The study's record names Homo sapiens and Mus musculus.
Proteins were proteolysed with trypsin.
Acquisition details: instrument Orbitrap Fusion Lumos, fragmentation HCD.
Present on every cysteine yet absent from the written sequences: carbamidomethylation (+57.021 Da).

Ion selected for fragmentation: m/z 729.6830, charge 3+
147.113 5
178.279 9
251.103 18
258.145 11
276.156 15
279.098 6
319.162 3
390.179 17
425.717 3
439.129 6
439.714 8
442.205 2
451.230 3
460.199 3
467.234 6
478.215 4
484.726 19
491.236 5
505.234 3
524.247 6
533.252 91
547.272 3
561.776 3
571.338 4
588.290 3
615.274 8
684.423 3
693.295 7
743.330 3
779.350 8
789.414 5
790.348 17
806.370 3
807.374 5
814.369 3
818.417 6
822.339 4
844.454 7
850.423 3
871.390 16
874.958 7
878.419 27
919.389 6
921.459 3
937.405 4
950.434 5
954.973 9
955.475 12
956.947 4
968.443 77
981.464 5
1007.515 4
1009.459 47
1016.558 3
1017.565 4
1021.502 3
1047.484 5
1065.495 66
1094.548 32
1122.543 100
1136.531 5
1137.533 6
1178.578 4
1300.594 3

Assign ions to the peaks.
147.113 = y1, 276.156 = y2, 478.215 = y4, 615.274 = y5, 743.330 = y6, 814.369 = y7, 871.390 = y8, 968.443 = y9, 484.726 = y9(2+), 1065.495 = y10, 533.252 = y10(2+), 1178.578 = y11, 818.417 = y15(2+), 874.958 = y16(2+), 954.973 = y17(2+), 279.098 = b2, 439.129 = b3, 779.350 = b6, 390.179 = b6(2+), 878.419 = b7, 439.714 = b7(2+), 1009.459 = b8, 505.234 = b8(2+), 1122.543 = b9, 561.776 = b9(2+), 258.145 = y2-H2O, 460.199 = y4-H2O, 950.434 = y9-H2O, 1047.484 = y10-H2O, 524.247 = y10-H2O(2+), 251.103 = a2, 850.423 = a7, 981.464 = a8, 1094.548 = a9, 451.230 = internal PPGAQ, 491.236 = internal PGAQH, 588.290 = internal PPGAQH, 955.475 = y17(2+) 13C

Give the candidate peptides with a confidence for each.
#1 DYCIARVMLPPGAQHSDEK (confidence 0.99)

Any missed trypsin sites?
Yes: after R6 (1 in all).

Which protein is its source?
Afadin (AFDN, P55196, Homo sapiens), residues 294 to 312.